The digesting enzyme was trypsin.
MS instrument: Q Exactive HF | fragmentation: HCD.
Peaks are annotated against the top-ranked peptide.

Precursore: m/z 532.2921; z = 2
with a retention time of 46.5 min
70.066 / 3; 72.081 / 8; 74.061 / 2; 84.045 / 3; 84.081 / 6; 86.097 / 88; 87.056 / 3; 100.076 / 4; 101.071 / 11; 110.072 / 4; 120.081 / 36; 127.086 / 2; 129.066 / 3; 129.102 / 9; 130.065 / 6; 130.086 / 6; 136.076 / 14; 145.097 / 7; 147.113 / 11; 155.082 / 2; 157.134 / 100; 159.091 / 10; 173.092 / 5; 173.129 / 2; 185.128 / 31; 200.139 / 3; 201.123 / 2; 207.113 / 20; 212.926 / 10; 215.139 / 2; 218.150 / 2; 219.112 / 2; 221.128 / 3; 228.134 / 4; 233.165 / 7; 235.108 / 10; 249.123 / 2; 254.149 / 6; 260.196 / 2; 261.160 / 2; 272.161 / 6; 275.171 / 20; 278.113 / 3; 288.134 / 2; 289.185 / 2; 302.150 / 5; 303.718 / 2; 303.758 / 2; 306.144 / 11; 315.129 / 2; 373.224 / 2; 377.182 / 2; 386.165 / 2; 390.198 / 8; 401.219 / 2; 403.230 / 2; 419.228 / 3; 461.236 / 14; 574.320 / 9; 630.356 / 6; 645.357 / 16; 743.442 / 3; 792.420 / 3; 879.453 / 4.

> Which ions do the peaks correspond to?
y1 = 147.11 | y2 = 218.15 | y3 = 275.17 | y4 = 390.20 | y5 = 461.24 | y6 = 574.32 | y7 = 645.36 | y8 = 792.42 | y9 = 879.45 | b2 = 185.13 | b3 = 272.16 | b4 = 419.23 | y1-H2O = 129.10 | y1-NH3 = 130.09 | y2-H2O = 200.14 | y2-NH3 = 201.12 | b3-H2O = 254.15 | b4-H2O = 401.22 | a2 = 157.13 | int(GA-CO) = 101.07 | int(GA) = 129.07 | int(SF-CO) = 207.11 | int(FA) = 219.11 | int(SF) = 235.11 | int(SFA-H2O) = 288.13 | int(SFA) = 306.14 | int(ADGA) = 315.13 | imm K-NH3 = 84.08 | imm L/I = 86.10 | imm F = 120.08

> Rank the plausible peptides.
1. AISFAIADGAK 99%